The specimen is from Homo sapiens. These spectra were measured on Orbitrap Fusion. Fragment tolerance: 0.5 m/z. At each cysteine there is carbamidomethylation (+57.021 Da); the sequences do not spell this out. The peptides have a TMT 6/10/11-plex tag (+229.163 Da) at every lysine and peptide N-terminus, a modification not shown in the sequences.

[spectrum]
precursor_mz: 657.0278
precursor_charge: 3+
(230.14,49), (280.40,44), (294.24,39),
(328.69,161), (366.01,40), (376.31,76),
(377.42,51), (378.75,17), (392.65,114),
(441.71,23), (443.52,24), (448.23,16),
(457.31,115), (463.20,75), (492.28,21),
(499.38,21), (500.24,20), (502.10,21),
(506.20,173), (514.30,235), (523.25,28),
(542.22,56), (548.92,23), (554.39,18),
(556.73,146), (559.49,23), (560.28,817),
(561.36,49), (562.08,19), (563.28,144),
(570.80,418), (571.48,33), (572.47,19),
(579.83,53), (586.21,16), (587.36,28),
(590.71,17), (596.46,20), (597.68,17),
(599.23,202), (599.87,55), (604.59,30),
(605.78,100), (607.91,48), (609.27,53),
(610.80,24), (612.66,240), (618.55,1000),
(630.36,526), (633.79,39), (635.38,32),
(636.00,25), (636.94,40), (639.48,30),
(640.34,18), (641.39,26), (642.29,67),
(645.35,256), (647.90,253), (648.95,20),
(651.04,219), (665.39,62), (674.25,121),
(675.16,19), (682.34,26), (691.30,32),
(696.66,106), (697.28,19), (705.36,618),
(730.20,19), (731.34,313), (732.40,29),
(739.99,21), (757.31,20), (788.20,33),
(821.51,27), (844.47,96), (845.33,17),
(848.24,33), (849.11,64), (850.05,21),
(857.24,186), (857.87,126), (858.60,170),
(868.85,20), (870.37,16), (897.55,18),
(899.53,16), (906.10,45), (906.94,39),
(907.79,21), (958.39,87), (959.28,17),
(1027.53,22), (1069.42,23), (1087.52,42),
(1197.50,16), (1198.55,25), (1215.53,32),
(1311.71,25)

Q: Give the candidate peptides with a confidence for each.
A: KS(+79.97)QENLGNPSK (near certain)

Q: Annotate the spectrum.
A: b2-H3PO4²⁺ 328.69, y1 376.31, b3-H3PO4²⁺ 392.65, b4-H3PO4²⁺ 457.31, y2 463.20, b4²⁺ 506.20, b5-H3PO4²⁺ 514.30, y3 560.28, y3 M+1 561.36, b5²⁺ 563.28, b6-H3PO4²⁺ 570.80, b1 587.36, b7-H3PO4²⁺ or y9-H2O²⁺ 599.23, precursor-H2O³⁺ 651.04, y4 674.25, y4 M+1 675.16, b8-H2O²⁺ or b8-NH3²⁺ 696.66, b8²⁺ 705.36, y5 731.34, y5 M+1 732.40, y6 844.47, y6 M+1 845.33, y7 958.39, y7 M+1 959.28, b5-H3PO4 1027.53, y8 1087.52, y9 1215.53, b8-H3PO4 1311.71